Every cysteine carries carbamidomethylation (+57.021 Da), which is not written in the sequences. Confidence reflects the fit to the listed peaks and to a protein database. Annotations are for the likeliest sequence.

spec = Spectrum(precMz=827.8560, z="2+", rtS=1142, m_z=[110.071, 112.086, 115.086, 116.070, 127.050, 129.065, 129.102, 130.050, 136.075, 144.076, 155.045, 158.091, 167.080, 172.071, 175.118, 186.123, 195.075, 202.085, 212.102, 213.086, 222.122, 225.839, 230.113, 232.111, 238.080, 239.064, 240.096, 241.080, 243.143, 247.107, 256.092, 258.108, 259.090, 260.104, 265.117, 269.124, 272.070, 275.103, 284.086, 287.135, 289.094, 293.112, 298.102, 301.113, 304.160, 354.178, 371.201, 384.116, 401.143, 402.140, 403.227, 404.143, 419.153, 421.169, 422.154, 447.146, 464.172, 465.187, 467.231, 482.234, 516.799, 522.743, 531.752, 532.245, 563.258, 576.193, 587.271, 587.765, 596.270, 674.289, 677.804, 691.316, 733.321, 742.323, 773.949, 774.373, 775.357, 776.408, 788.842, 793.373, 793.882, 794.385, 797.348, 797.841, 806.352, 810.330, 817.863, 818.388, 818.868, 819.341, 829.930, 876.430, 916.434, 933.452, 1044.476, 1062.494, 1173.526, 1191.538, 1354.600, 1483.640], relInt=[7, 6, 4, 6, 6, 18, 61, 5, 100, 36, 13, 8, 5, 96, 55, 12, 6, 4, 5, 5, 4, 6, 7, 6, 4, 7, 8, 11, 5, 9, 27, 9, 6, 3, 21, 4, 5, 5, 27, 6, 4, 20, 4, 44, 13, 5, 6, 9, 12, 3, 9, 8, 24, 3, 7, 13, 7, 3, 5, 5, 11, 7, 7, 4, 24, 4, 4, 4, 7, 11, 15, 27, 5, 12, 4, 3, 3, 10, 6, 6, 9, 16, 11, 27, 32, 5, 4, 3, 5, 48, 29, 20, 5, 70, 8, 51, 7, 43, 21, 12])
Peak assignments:
- immonium R-NH3, 112.086
- immonium Y, 136.075
- a1, 144.076
- y1-NH3, 158.091
- b1, 172.071
- y1, 175.118
- GK internal, 186.123
- CV-CO internal, 232.111
- EE-H2O internal, 241.080
- GGK internal, 243.143
- EE internal, 259.090
- CV internal, 260.104
- EY-CO internal, 265.117
- EY-H2O internal, 275.103
- b2-NH3, 284.086
- y2-NH3, 287.135
- QC internal, 289.094
- EY internal, 293.112
- b2, 301.113
- y2, 304.160
- GGKQ internal, 371.201
- y3, 403.227
- EYE-H2O internal, 404.143
- EYE internal, 422.154
- b3-NH3, 447.146
- b3, 464.172
- y8++, 467.231
- y9-H2O++, 522.743
- y9++, 531.752
- y4, 563.258
- b4-NH3, 576.193
- y10-H2O++, 587.271
- y10-NH3++, 587.765
- y10++, 596.270
- y5-NH3, 674.289
- y11++, 677.804
- y5, 691.316
- y12-H2O++, 733.321
- y12++, 742.323
- parent-NH3++, 819.341
- y7, 876.430
- y8-NH3, 916.434
- y8, 933.452
- y9-H2O, 1044.476
- y9, 1062.494
- y10-H2O, 1173.526
- y10, 1191.538
- y11, 1354.600
- y12, 1483.640
Top candidate: [Carbamyl]-QEYEEGGKQCVER
How sure: leaning, 80%
Other possibilities: n/a

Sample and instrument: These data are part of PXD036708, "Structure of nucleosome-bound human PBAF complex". Biological source: Homo sapiens. The proteins underwent trypsin digestion. Setup: Q Exactive, HCD.